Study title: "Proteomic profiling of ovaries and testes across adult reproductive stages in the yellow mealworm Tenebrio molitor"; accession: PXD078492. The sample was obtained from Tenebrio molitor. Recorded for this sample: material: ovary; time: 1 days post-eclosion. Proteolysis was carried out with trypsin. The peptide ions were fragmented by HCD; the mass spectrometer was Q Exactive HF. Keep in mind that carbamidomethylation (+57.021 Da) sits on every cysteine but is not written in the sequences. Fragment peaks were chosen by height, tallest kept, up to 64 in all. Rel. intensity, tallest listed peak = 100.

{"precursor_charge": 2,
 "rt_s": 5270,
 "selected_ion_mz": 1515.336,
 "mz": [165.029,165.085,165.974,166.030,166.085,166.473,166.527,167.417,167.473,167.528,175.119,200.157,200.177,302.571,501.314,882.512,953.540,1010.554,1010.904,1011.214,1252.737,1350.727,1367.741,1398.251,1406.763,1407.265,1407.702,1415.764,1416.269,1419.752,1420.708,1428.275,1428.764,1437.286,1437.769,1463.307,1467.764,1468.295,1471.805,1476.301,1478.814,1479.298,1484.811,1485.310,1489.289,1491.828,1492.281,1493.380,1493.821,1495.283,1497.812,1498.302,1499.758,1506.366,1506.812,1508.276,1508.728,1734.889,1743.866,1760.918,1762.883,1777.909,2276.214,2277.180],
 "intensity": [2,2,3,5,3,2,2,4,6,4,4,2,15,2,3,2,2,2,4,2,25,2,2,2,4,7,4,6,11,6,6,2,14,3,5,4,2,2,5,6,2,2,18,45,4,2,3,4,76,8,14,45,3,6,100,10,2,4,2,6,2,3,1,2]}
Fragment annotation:
mz,ion
175.119,y1 +R
501.314,y4 +PTK
882.512,y8
953.540,y9 +A
1252.737,y12 +ISV
1367.741,y13 +D
2276.214,y23
1415.764,y28(2+)
1777.909,b17
1428.275,b28(2+)
1350.727,y13-NH3
1406.763,y28-H2O(2+)
1407.265,y28-NH3(2+)
1760.918,b17-NH3
1419.752,b28-NH3(2+)
1506.812,precursor-NH3(2+)
1416.269,y28(2+)+i
Sequence: [+43.0058]-RVVISRPTGPSGQGNLDISVAGPNIPTKR
Estimated confidence: 0.30
Competing matches: n/a